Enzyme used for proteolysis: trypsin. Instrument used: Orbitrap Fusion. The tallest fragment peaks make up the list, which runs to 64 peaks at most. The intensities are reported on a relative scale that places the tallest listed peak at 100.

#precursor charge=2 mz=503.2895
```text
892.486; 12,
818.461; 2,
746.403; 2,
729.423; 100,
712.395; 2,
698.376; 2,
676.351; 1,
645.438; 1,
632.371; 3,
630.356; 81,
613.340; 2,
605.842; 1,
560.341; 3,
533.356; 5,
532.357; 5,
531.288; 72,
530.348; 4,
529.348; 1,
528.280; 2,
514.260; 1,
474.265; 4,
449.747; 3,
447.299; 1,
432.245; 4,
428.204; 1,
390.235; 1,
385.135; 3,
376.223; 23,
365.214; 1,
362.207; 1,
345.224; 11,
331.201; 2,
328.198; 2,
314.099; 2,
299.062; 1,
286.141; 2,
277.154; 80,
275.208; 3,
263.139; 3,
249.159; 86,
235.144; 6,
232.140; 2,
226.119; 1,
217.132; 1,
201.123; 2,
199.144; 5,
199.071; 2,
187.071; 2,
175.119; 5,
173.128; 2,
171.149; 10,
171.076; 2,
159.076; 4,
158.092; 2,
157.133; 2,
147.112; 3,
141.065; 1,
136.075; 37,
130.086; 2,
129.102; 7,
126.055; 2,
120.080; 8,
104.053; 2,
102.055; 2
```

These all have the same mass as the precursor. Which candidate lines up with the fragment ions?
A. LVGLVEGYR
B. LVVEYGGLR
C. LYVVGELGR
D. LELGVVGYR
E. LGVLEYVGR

Best fit: C

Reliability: secure, 99%
Assigned peaks:
* 729.423 = y7
* 249.159 = a2
* 630.356 = y6
* 277.154 = b2
* 531.288 = y5
* 136.075 = imm. Y
* 376.223 = b3
* 892.486 = y8
* 345.224 = y3
* 171.149 = VV-28 internal
* 235.144 = YV-28 internal
* 175.119 = y1
* 199.144 = VV internal
* 474.265 = y4
* 159.076 = GE-28 internal
* 263.139 = YV internal
* 187.071 = GE internal
* 232.140 = y2
* 328.198 = y3-17
* 712.395 = y7-17
* 286.141 = VGE internal
* 102.055 = imm. E
* 158.092 = y1-17
* 362.207 = YVV internal
* 365.214 = y7^2
* 514.260 = y5-17